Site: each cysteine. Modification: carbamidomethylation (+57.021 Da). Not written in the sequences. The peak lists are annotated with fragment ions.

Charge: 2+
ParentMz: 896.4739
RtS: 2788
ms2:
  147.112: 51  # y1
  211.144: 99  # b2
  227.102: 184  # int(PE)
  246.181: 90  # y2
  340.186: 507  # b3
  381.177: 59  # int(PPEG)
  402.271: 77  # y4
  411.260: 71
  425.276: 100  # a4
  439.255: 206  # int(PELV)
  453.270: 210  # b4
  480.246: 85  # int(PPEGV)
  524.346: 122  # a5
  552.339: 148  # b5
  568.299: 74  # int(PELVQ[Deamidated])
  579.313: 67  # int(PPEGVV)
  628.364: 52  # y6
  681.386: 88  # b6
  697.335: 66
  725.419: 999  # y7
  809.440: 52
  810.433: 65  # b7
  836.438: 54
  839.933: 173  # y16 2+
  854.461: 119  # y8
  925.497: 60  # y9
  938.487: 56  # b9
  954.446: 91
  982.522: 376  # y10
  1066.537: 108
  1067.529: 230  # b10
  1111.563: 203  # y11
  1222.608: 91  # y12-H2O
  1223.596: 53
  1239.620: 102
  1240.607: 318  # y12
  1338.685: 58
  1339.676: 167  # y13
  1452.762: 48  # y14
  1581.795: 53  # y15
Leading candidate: IPELVQ[Deamidated]EGAEPPEGVVK
Estimated confidence: 99%
Mods: deamidation on Q6
Molecular formula: C80H130N18O28
Calculated monoisotopic mass: 1790.9302 Da
Precursor mass error: +1.7 ppm
Matched intensity: 89%
Backbone bonds with an ion: 14 of 16

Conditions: The sample is from Homo sapiens. Protein digestion was performed with trypsin. Fragmentation was carried out by HCD.